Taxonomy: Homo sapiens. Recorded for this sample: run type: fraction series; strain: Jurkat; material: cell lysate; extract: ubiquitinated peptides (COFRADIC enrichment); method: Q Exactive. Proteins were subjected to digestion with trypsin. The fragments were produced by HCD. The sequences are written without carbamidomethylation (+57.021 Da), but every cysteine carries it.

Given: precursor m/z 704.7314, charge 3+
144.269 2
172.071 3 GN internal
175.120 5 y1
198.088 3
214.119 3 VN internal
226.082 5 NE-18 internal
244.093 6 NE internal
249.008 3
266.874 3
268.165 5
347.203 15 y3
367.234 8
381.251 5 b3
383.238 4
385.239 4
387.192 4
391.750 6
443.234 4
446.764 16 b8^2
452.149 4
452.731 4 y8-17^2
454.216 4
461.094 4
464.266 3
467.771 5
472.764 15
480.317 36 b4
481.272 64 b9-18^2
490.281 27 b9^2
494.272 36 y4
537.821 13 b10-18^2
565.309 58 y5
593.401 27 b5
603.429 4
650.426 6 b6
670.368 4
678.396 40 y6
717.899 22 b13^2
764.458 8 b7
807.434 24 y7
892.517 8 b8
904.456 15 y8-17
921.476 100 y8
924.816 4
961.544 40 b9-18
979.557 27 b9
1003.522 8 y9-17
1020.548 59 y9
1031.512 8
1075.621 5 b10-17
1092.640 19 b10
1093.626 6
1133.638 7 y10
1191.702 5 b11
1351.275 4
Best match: (+42.01)-LPKVIGNQSLVNELAFTAR 0.99
Precursor mass error: -0.7 ppm
Intensity explained: 87%
Bond coverage: 15 of 18
From protein: Delta(3,5)-Delta(2,4)-dienoyl-CoA isomerase, mitochondrial (ECH1, Q13011)
Taxon: Homo sapiens
Precursor neutral mass: 2111.172 Da